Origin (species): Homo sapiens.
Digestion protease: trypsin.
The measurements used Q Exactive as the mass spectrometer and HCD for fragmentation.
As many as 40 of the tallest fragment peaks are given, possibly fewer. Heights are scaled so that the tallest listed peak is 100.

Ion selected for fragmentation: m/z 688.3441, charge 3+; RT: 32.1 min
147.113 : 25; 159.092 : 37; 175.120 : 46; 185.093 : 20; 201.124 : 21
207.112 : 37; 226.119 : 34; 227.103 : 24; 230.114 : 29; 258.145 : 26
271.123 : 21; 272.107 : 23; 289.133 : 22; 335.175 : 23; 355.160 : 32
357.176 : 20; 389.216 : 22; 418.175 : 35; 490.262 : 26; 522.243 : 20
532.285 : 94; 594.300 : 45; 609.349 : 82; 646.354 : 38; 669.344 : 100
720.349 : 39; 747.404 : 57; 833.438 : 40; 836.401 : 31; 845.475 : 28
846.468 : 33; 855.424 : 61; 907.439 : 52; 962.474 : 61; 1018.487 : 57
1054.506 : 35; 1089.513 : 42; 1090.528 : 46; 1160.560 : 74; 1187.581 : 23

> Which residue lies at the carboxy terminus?
Arginine, i.e. R.

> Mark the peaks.
175.120 y1; 532.285 y5; 669.344 y6; 335.175 y6 2+; 855.424 y7; 1018.487 y8; 1160.560 y10; 289.133 b2; 418.175 b3; 271.123 b2-H2O; 272.107 b2-NH3; 836.401 b15-H2O 2+; 201.124 int(VT); 230.114 int(TQ); 258.145 int(KE); 159.092 imm. W

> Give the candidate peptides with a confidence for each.
C(+57.02)KEAVTTIAAYWHGTQAR
Reliability: 99%
Alternatives: -
Probable co-eluting peptide: GQQHASVGAAFYVTGVTNQK (3+, m/z 688.35): 147.113 y1; 389.216 y3; 490.262 y4; 522.243 b5; 646.354 y6; 747.404 y7; 846.468 y8; 907.439 b10; 1054.506 b11